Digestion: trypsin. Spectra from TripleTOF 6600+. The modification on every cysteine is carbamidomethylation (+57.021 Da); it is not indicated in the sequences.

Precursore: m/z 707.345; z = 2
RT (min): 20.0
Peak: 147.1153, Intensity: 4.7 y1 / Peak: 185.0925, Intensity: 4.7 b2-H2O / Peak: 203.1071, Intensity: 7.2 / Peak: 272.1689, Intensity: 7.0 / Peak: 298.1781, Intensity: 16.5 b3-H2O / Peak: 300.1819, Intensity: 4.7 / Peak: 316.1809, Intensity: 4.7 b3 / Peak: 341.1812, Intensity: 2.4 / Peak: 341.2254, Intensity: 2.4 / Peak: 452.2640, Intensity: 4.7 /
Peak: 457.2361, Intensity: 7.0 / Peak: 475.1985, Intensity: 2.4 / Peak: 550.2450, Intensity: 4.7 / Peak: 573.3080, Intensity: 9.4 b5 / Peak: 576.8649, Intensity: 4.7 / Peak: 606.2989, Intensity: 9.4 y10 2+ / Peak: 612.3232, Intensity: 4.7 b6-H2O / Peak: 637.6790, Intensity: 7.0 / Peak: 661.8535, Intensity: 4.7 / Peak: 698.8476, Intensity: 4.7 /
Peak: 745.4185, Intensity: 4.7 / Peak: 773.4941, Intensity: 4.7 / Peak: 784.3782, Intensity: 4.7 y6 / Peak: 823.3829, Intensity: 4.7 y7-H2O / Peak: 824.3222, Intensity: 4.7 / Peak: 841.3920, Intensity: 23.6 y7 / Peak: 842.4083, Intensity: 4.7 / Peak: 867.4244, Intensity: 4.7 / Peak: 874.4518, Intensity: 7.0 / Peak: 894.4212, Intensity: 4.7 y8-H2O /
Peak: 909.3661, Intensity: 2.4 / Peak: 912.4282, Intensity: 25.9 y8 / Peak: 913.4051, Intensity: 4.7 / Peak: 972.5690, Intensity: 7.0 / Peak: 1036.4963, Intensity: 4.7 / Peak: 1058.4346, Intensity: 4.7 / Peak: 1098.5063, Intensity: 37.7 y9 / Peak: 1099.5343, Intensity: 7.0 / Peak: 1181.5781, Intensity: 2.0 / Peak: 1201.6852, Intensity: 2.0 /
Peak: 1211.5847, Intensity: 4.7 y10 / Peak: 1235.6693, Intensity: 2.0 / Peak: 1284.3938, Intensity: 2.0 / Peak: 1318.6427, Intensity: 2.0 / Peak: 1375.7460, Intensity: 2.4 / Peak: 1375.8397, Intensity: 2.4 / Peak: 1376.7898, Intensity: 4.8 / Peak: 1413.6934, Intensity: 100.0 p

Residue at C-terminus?
Lysine (K)

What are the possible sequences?
TTIWAGFDCSKK
ID confidence: 99%
Runners-up: none

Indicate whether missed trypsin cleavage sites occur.
It contains 1, located after K11.

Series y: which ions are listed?
y1, y6, y7, y8, y9 and y10.

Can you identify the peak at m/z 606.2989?
m/z 606.2989 represents y10 2+, namely the last 10 residues (IWAGFDCSKK), charge 2+.

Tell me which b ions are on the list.
b3 and b5.